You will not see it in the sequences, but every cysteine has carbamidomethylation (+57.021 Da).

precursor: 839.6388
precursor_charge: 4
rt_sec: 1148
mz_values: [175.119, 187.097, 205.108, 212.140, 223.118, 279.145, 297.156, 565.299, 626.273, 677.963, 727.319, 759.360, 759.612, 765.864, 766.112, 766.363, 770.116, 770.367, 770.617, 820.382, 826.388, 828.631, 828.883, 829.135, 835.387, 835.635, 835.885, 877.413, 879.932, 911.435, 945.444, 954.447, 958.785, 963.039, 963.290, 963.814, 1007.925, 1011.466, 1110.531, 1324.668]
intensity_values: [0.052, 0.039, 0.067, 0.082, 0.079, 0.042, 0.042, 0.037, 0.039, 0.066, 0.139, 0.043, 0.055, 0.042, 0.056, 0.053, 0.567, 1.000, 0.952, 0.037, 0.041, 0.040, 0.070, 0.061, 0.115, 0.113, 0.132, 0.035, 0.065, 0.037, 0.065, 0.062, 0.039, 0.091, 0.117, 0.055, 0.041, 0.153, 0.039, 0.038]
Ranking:
- YDSRSGTHNMYREYRDLTVGGAVTQCYR, probability 90%
Molecular formula: C141H215N45O47S2; Theoretical neutral mass: 3354.5258 Da; Precursor mass error: +0.1 ppm; Bond coverage: 12 of 27
Matched peaks:
175.12	y1
626.27	y4
727.32	y5
826.39	y6
954.45	y8
1011.47	y9
1110.53	y10
1324.67	y12
879.93	y15++
945.44	y24+++
770.12	y26++++
677.96	b16+++
820.38	b21+++
1007.93	b16-NH3++
835.39	p-NH3++++
770.37	y26++++ iso1
770.62	y26++++ iso2
835.64	p-NH3++++ iso1
835.89	p-NH3++++ iso2

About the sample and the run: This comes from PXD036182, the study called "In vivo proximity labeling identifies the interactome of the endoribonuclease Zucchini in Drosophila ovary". The sample was obtained from Drosophila melanogaster. Sample conditions: material: ovary; genotype: transgenic Zucchini-TurboID; treatment: bait: Zucchini-TurboID; extract: streptavidin-enriched biotinylated peptides. The enzyme used for digestion was trypsin. The mass spectrometer used was Orbitrap Eclipse, with HCD as the fragmentation method.